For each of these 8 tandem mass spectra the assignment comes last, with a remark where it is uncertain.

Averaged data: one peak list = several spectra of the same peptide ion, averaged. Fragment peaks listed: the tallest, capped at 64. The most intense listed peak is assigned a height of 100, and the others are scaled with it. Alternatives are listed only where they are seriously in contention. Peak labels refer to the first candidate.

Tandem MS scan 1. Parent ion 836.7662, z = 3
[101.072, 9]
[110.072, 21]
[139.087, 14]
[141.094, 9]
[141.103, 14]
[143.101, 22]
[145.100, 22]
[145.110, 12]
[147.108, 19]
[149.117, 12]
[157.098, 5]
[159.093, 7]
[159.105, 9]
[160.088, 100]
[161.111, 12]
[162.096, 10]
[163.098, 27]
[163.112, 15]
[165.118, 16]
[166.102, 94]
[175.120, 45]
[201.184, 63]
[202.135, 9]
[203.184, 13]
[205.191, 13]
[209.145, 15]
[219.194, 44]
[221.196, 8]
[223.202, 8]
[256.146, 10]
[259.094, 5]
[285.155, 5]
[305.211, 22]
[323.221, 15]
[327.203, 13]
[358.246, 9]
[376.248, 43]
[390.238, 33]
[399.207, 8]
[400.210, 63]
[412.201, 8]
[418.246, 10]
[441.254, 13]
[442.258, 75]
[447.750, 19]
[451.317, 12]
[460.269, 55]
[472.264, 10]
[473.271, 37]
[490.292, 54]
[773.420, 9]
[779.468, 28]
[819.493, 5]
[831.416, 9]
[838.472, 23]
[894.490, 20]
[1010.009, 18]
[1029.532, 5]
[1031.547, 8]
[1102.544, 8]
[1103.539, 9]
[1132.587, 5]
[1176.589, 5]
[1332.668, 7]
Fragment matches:
  175.12 y1 +R
  779.47 y4 +K(+304.21)GD
  390.24 y4^2
  894.49 y5 +N(+0.98)
  447.75 y5^2
  1031.55 y6 +H
  1132.59 y7 +T
  1332.67 y9 +AE
  1010.01 y14^2
  376.25 b1 +(+304.21)-A
  490.29 b2 +N
  773.42 b4 +PW
  1029.53 b6 +QQ
  1176.59 b7 +F
  473.27 b2-NH3
  412.20 internal-PWQ
  101.07 imm Q
  110.07 imm H
  159.09 imm W
  305.21 intact tag
Putative peptide: (+304.21)-ANPWQQFAETHN(+0.98)K(+304.21)GDR (99%)
Organism: Escherichia coli

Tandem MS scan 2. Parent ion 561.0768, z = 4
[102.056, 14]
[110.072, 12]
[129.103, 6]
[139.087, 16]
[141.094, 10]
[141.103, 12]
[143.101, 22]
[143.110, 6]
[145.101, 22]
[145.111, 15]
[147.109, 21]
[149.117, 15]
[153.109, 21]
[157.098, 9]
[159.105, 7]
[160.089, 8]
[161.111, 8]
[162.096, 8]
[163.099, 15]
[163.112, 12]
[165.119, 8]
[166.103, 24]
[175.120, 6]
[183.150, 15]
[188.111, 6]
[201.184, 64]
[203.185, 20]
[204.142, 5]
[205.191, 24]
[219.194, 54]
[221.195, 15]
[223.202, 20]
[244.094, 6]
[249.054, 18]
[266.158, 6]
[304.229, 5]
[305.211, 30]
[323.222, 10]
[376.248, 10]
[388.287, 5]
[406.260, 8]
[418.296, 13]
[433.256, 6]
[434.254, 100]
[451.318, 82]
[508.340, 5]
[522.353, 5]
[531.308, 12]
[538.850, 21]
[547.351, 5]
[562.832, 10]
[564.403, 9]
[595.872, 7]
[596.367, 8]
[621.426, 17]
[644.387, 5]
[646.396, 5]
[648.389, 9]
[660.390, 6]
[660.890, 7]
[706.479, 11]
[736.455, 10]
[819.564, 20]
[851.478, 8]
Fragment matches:
  451.32 y1 +K(+304.21)
  564.40 y2 +L
  621.43 y3 +G
  736.46 y4 +N(+0.98)
  851.48 y5 +N(+0.98)
  434.25 b1 +(+304.21)-E
  531.31 b2 +P
  644.39 b3 +I
  538.85 b4^2 +K(+304.21)
  595.87 b5^2 +N
  660.39 b6^2 +E
  406.26 a1
  102.06 imm E
  305.21 intact tag
  596.37 b5^2 iso1
  660.89 b6^2 iso1
Putative peptide: (+304.21)-EPIK(+304.21)NEAN(+0.98)N(+0.98)GLK(+304.21) (80%) / (+304.21)-EPIK(+304.21)N(+0.98)EANN(+0.98)GLK(+304.21) (15%)
Organism: Escherichia coli

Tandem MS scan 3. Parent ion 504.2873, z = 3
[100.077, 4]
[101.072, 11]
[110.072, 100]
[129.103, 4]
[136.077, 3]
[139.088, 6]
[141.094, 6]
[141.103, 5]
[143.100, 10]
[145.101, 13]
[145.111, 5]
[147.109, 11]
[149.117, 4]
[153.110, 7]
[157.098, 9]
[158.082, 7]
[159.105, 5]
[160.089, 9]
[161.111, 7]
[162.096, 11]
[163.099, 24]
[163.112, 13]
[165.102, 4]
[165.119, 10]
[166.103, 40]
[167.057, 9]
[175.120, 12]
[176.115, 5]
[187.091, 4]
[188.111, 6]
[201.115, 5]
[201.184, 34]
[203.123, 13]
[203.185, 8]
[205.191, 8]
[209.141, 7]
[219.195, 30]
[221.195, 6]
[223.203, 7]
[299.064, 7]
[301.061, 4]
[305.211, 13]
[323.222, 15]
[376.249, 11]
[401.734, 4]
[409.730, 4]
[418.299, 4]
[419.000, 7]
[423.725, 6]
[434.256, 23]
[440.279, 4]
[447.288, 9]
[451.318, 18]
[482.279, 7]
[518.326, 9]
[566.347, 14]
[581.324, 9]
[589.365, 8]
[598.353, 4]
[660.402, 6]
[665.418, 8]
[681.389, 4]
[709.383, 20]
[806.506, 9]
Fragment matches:
  451.32 y1 +K(+304.21)
  566.35 y2 +D
  665.42 y3 +V
  434.26 b1 +(+304.21)-E
  581.32 b2 +F
  709.38 b3 +Q
  423.73 b4^2 +H
  681.39 a3
  101.07 imm Q
  110.07 imm H
  305.21 intact tag
Putative peptide: (+304.21)-EFQHVDK(+304.21) (99%)
Organism: Escherichia coli

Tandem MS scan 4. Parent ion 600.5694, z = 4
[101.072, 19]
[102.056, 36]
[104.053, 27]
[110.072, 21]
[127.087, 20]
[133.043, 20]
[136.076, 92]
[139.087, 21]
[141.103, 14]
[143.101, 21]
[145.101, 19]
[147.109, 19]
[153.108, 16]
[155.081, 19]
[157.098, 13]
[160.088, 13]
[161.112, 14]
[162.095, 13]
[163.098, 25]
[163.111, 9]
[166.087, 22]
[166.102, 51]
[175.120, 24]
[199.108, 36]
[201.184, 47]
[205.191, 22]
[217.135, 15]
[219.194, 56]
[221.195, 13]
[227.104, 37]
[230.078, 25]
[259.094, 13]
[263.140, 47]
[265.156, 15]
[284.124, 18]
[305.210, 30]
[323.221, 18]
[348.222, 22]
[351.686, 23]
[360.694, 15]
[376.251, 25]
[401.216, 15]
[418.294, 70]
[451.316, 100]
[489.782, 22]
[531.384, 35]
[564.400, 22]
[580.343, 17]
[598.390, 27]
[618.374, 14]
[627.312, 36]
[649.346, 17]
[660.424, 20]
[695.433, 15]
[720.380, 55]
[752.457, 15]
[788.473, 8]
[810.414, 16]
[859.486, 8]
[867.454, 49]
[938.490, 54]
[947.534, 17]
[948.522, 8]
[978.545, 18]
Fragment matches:
  451.32 y1 +K(+304.21)
  598.39 y2 +F
  695.43 y3 +P
  348.22 y3^2
  752.46 y4 +G
  978.55 y6 +PE
  489.78 y6^2
  418.29 b1 +(+304.21)-I
  531.38 b2 +L
  660.42 b3 +E
  788.47 b4 +Q
  948.52 b5 +C(+57.02)
  284.12 internal-PEG
  101.07 imm Q
  102.06 imm E
  104.05 imm M
  133.04 imm C(cam)
  305.21 intact tag
Putative peptide: (+304.21)-ILEQC(+57.02)LN(+0.98)NMPEGPFK(+304.21) (55%) / (+304.21)-ILEQC(+57.02)LNN(+0.98)MPEGPFK(+304.21) (40%)
Organism: Escherichia coli

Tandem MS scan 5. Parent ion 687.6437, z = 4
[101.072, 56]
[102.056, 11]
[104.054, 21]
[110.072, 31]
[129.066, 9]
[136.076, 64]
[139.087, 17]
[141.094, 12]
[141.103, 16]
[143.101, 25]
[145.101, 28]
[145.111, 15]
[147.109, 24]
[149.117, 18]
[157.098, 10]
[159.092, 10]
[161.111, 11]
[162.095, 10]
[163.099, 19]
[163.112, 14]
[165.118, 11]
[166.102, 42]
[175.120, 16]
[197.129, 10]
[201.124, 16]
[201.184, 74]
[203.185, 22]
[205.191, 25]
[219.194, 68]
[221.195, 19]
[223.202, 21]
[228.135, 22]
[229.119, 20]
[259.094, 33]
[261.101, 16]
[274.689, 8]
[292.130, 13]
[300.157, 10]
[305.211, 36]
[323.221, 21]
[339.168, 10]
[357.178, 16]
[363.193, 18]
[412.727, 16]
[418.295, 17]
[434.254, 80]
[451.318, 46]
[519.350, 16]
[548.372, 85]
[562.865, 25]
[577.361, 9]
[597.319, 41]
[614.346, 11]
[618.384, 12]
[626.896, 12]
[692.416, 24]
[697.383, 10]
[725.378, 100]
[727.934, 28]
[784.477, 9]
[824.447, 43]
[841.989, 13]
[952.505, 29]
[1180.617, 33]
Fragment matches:
  451.32 y1 +K(+304.21)
  548.37 y2 +P
  274.69 y2^2
  519.35 y4^2 +GK(+304.21)
  562.87 y5^2 +S
  626.90 y6^2 +Q
  692.42 y7^2 +M
  727.93 y8^2 +A
  784.48 y9^2 +I
  841.99 y10^2 +D
  434.25 b1 +(+304.21)-E
  597.32 b2 +Y
  725.38 b3 +Q
  824.45 b4 +V
  952.51 b5 +Q
  1180.62 b7 +LD
  618.38 y6-NH3^2
  697.38 a3
  201.12 internal-LD-CO
  228.14 internal-QV
  229.12 internal-LD
  292.13 internal-YQ
  300.16 internal-DIA
  357.18 internal-QLD
  577.36 internal-SGK(+304.21)
  101.07 imm Q
  102.06 imm E
  104.05 imm M
  136.08 imm Y
  305.21 intact tag
Putative peptide: (+304.21)-EYQVQLDIAMQSGK(+304.21)PK(+304.21) (99%)
Organism: Escherichia coli

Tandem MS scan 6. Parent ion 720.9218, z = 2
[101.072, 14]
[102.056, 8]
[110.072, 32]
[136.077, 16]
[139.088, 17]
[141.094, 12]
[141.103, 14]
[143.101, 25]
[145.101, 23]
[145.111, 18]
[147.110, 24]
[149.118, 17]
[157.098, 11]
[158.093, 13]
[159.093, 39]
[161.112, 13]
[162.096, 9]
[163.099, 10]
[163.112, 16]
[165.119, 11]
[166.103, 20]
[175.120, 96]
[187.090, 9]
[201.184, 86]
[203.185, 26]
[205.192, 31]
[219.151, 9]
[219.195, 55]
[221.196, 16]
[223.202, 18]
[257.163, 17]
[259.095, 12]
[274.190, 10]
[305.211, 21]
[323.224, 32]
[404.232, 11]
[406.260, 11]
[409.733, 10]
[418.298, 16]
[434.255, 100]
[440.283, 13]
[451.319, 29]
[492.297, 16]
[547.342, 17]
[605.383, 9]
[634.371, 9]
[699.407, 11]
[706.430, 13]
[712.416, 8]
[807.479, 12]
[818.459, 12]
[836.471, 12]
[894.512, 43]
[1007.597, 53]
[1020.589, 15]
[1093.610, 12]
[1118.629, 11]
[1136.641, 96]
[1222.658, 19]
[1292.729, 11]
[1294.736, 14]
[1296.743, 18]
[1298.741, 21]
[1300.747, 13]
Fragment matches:
  175.12 y1 +R
  274.19 y2 +V
  492.30 y4 +AF
  605.38 y5 +I
  706.43 y6 +T
  807.48 y7 +T
  894.51 y8 +S
  1007.60 y9 +I
  434.26 b1 +(+304.21)-E
  547.34 b2 +I
  634.37 b3 +S
  836.47 b5 +TT
  1020.59 b7 +IA
  158.09 y1-NH3
  257.16 y2-NH3
  818.46 b5-H2O
  406.26 a1
  712.42 precursor-NH3^2
  102.06 imm E
  305.21 intact tag
Putative peptide: (+304.21)-EISTTIAFVR (99%)
Organism: Escherichia coli

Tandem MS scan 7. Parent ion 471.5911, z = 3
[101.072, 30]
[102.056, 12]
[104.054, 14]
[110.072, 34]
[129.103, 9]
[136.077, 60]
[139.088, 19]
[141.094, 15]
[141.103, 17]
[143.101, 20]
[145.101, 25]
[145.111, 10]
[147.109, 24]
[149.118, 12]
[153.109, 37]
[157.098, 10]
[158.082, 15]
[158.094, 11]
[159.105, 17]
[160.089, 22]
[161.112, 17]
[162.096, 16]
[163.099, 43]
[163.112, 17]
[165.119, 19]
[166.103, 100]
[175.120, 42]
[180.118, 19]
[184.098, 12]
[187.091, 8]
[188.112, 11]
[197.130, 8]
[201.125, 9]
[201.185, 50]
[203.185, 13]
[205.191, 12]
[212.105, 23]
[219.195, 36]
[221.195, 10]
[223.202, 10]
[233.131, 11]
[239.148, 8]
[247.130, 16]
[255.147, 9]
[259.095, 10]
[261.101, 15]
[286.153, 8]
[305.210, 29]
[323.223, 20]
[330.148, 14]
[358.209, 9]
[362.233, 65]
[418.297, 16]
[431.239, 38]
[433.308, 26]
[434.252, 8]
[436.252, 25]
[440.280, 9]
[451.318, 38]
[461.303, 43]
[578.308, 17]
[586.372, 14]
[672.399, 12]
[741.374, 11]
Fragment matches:
  175.12 y1 +R
  431.24 y4 +GAQ
  578.31 y5 +F
  741.37 y6 +Y
  362.23 b1 +(+304.21)-G
  461.30 b2 +V
  672.40 b4 +PN
  158.09 y1-NH3
  286.15 y2-NH3
  433.31 a2
  101.07 imm Q
  136.08 imm Y
  305.21 intact tag
Putative peptide: (+304.21)-GVPNYFGAQR (99%)
Organism: Escherichia coli

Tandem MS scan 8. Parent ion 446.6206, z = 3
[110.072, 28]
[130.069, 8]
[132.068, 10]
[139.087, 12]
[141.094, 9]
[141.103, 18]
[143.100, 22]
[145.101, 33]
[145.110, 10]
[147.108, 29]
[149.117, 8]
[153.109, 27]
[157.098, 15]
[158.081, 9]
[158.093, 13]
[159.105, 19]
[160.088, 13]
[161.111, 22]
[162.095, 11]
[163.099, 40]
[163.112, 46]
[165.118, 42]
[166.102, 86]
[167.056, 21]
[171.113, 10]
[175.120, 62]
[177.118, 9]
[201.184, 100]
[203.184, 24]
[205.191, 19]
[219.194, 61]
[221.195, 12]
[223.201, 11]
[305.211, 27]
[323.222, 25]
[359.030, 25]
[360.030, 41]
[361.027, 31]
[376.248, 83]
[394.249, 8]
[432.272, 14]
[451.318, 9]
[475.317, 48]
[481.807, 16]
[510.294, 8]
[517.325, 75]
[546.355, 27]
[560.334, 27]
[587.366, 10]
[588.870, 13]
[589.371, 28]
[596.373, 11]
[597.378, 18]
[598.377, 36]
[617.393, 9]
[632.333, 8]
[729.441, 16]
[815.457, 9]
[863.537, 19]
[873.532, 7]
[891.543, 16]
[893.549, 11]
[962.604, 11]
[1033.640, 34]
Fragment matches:
  175.12 y1 +R
  863.54 y5
  432.27 y5^2
  962.60 y6 +V
  481.81 y6^2
  376.25 b1 +(+304.21)-A
  475.32 b2 +V
  546.36 b3 +A
  617.39 b4 +A
  158.09 y1-NH3
  305.21 intact tag
Putative peptide: (+304.21)-AVAANK(+304.21)R (99%)
Organism: Escherichia coli

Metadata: Organism of origin: Escherichia coli. Dissociation method: HCD.